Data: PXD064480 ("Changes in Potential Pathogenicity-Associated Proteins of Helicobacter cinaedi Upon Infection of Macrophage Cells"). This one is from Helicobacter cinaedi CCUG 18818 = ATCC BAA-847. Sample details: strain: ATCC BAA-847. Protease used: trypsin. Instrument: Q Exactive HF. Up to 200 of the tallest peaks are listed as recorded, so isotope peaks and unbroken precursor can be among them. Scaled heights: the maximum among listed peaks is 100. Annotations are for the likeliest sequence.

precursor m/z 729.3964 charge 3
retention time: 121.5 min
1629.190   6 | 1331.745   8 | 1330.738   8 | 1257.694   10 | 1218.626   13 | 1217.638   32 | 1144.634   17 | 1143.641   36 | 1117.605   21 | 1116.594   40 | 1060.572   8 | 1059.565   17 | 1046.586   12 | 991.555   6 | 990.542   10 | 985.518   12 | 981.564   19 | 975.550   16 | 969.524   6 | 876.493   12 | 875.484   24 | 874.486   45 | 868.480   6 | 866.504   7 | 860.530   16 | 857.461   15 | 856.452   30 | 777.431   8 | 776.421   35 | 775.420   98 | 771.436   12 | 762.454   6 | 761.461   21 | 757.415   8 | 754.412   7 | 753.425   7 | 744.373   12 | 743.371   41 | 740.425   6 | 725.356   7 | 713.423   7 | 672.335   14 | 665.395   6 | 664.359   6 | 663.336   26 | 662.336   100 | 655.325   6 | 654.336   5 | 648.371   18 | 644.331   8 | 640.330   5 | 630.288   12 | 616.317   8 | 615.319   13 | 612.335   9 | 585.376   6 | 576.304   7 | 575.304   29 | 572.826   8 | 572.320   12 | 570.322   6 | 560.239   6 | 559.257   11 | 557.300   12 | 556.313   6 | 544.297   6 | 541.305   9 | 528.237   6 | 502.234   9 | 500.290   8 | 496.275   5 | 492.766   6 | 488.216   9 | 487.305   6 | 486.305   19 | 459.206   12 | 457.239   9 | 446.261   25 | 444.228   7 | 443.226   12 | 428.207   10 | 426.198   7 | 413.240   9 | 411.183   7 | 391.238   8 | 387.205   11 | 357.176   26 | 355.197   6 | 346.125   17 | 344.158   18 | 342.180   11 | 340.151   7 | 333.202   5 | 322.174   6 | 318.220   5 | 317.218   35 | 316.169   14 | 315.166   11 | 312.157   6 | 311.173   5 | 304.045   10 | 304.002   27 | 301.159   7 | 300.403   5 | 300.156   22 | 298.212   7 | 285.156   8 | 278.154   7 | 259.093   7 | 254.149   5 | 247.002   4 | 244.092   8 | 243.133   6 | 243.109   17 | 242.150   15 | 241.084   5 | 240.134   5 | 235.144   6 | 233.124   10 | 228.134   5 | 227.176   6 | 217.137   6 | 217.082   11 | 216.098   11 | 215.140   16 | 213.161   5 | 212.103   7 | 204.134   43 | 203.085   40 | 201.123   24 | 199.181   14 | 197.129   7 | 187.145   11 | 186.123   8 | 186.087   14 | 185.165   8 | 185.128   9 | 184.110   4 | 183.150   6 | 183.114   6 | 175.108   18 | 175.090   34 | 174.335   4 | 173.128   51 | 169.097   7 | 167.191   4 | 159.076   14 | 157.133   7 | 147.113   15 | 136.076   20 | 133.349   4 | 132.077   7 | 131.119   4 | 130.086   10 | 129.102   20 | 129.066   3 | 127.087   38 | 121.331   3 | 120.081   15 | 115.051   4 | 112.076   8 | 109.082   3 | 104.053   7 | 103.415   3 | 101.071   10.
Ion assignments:
  147.113 y1
  204.134 y2
  317.218 y3
  446.261 y4
  575.304 y5
  662.336 y6
  775.420 y7
  874.486 y8
  1059.565 y10
  1116.594 y11
  1217.638 y12
  203.085 b2
  316.169 b3
  559.257 b5
  672.335 b6
  743.371 b7
  856.452 b8
  129.102 y1-H2O
  130.086 y1-NH3
  186.123 y2-H2O
  644.331 y6-H2O
  757.415 y7-H2O
  985.518 y9-NH3
  175.090 a2
  115.051 internal-GG
  157.133 internal-IA-CO
  159.076 internal-TG
  185.128 internal-IA
  185.165 internal-VI-CO
  186.087 internal-GQ
  187.145 internal-LT-CO
  197.129 internal-LT-H2O
  199.181 internal-IL-CO
  213.161 internal-VI
  215.140 internal-LT
  216.098 internal-TGG
  217.082 internal-SE
  227.176 internal-IL
  228.134 internal-QV
  241.084 internal-EE-H2O
  242.150 internal-LQ
  243.109 internal-GGQ
  243.133 internal-EL
  244.092 internal-QD
  259.093 internal-EE
  285.156 internal-GQV
  298.212 internal-IAI
  300.156 internal-DIA
  342.180 internal-GGQV
  344.158 internal-TGGQ
  346.125 internal-SEE
  357.176 internal-LQD
  413.240 internal-DIAI
  459.206 internal-ISEE
  488.216 internal-MLQD
  101.071 imm Q
  104.053 imm M
  301.159 internal-DIA iso1
  318.220 y3 iso1
  576.304 y5 iso1
  663.336 y6 iso1
  744.373 b7 iso1
  776.421 y7 iso1
  777.431 y7 iso2
  857.461 b8 iso1
  875.484 y8 iso1
  876.493 y8 iso2
  1060.572 y10 iso1
  1117.605 y11 iso1
Proposed sequence: AMLQDIAILTGGQVISEELGK
Est. probability: 99%
Modifications: none; Molecular formula: C95H164N24O32S; Calculated mass: 2185.1664 Da; Error: +0.4 ppm; Bonds covered: 17 of 20; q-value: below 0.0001; Species: Helicobacter cinaedi; Order not shown by the fragments: A1-M2, Q4-D5, G12-Q13
Probably co-isolated: SINPADVISGILMK (2+), giving b2 201.123, y2 278.154, b3 315.166, y3 391.238, y6 648.371, y7 761.461, y8 860.530, y9 975.550, y10 1046.586, y11 1143.641, y12 1257.694